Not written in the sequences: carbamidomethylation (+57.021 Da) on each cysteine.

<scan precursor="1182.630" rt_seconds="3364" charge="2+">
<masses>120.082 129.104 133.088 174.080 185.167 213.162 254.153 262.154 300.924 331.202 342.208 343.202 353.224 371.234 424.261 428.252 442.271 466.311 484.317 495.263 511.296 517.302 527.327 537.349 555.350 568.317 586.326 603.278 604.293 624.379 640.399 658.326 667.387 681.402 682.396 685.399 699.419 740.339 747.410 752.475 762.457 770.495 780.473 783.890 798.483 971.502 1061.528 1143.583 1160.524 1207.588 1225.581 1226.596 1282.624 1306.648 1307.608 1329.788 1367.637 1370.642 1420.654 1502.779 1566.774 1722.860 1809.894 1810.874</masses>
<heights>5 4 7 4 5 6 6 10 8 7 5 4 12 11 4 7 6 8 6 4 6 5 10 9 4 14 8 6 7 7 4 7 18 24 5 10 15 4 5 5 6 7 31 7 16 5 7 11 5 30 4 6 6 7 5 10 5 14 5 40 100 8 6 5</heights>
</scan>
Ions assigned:
* 1566.774 = y_13
* 1502.779 = y_13-CH4SO
* 780.473 = b_9-H2O
* 1207.588 = y_10
* 681.402 = b_8-H2O
* 798.483 = b_9
* 699.419 = b_8
* 1370.642 = y_11
* 353.224 = b_4-H2O
* 1143.583 = y_10-CH4SO
* 371.234 = b_4
* 537.349 = b_6-H2O
* 1722.860 = y_15
* 466.311 = b_5-H2O
* 783.890 = y_13++
* 624.379 = b_7-H2O
* 1306.648 = y_11-CH4SO
* 1809.894 = y_16
* 254.153 = int GVP
* 484.317 = b_5
* 213.162 = b_2
* 185.167 = a_2
* 517.302 = y_4
* 747.410 = y_6
* 129.104 = y_1-H2O
* 343.202 = int GTIA
* 555.350 = b_6
Proposed sequence: LVGTIASGVPVYPM(+15.99)SEMVEQLK (confidence 0.85)
Chemical formula: C105H174N24O33S2; Explained intensity: 62%; Protein match: Redox-sensing transcriptional repressor Rex (rex, A0AAW9JT97); Measured neutral mass: 2363.245 Da

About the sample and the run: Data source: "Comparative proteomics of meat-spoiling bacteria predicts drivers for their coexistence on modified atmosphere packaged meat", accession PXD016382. Sample details: material: bacterial cells; medium: meat simulation medium; time: exponential growth phase. The protease here was trypsin. Fragmentation: HCD; instrument: Q Exactive HF-X.